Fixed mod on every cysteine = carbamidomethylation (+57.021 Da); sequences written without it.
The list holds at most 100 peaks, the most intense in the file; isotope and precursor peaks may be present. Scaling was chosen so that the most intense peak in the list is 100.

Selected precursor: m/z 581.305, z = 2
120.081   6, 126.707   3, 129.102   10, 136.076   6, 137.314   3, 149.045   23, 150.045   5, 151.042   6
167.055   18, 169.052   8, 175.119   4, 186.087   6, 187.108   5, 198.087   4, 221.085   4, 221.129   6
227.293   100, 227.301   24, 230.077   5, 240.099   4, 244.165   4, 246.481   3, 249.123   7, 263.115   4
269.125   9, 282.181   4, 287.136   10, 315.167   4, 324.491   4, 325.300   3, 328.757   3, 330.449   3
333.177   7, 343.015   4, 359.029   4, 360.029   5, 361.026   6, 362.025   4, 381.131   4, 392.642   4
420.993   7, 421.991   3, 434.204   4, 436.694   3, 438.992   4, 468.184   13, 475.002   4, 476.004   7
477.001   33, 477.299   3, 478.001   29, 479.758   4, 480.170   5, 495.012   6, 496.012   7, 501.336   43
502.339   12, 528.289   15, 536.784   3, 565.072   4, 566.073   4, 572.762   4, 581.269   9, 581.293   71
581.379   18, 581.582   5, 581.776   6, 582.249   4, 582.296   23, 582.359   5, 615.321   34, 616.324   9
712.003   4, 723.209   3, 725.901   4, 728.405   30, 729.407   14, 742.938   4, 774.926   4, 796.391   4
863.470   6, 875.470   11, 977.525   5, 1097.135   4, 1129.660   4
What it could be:
- ANTFISPQQR	very high
Monoisotopic mass: 1160.5938 Da
Matched intensity: 19%
Bonds covered: 6 of 9
Protein match: Matrix Gla protein (MGP, P08493)
Order not fixed by the main ion series: A1-N2, P7-Q9
Peaks accounted for:
y1: 175.119
y4: 528.289
y5: 615.321
y6: 728.405
y7: 875.470
b2: 186.087
b3: 287.136
b4: 434.204
y8-H2O^2: 479.758
y9-H2O^2: 536.784
b3-H2O: 269.125
Imm-F: 120.081
y5 13C: 616.324
y6 13C: 729.407

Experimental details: Sample organism: Homo sapiens. Cleaved with trypsin. How were the spectra acquired? On Orbitrap Exploris 480, using HCD.